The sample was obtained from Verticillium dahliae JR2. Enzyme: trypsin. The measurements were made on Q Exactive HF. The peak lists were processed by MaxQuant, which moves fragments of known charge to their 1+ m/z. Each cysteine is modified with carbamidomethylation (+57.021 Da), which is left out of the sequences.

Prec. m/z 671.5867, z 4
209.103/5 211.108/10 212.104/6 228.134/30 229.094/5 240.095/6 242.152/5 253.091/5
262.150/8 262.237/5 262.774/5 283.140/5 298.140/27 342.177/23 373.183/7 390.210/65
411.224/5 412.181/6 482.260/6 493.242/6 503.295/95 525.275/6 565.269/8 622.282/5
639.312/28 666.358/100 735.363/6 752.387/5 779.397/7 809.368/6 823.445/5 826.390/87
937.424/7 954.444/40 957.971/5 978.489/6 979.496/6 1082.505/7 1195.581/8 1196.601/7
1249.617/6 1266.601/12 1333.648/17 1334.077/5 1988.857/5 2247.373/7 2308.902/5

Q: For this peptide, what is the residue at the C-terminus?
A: R, arginine.

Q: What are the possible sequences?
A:
1. LNNPAEIATQIDHALQQCYIQSR (99%)

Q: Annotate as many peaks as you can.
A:
  262.150 y2
  390.210 y3
  503.295 y4
  666.358 y5
  826.390 y6
  954.444 y7
  1082.505 y8
  1195.581 y9
  228.134 b2
  342.177 b3
  639.312 b6
  752.387 b7
  373.183 y3-NH3
  809.368 y6-NH3
  937.424 y7-NH3
  1249.617 y10-NH3
  957.971 y16-NH3++
  211.108 b2-NH3
  493.242 b5-NH3
  622.282 b6-NH3
  735.363 b7-NH3
  209.103 internal HA
  212.104 internal NP
  229.094 internal NN
  253.091 internal DH
  283.140 internal NPA
  298.140 internal PAE
  411.224 internal PAEI
  412.181 internal NPAE
  482.260 internal PAEIA

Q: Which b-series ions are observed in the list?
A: b2, b3, b6 and b7.